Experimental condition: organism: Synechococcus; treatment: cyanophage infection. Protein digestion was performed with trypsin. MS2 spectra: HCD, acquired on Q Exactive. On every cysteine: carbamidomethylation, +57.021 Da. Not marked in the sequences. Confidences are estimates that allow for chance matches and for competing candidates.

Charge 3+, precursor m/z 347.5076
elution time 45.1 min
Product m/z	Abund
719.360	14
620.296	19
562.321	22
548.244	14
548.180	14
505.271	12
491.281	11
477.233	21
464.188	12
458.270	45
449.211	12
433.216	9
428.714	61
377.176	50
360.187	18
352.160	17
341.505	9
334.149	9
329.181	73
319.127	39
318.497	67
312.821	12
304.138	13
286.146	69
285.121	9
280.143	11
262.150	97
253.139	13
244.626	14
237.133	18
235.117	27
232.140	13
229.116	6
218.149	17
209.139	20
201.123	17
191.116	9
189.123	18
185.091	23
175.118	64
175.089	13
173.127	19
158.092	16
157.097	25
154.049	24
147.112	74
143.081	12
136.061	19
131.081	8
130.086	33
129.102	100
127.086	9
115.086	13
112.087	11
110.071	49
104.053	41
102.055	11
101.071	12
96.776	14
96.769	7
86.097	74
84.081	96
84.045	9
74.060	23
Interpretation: SPHVDKDSR
Estimated probability: 99%
Also possible: n/a
Elemental formula: C42H69N15O16
Theoretical neutral mass: 1039.5047 Da
Matched intensity: 44%
Cleavages seen: 8 of 8
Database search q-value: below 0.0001
Identified fragments: y1 = 175.118, y2 = 262.150, y3 = 377.176, y4 = 505.271, y4++ = 253.139, y5 = 620.296, y6 = 719.360, y6++ = 360.187, y7++ = 428.714, y7+++ = 286.146, y8+++ = 318.497, b2 = 185.091, y1-NH3 = 158.092, y4-NH3++ = 244.626, b3-H2O = 304.138, a2 = 157.097, precursor-H2O+++ = 341.505, int HVD = 352.160, int PHVD = 449.211, immonium K-NH3 = 84.081, immonium H = 110.071, immonium R-NH3 = 112.087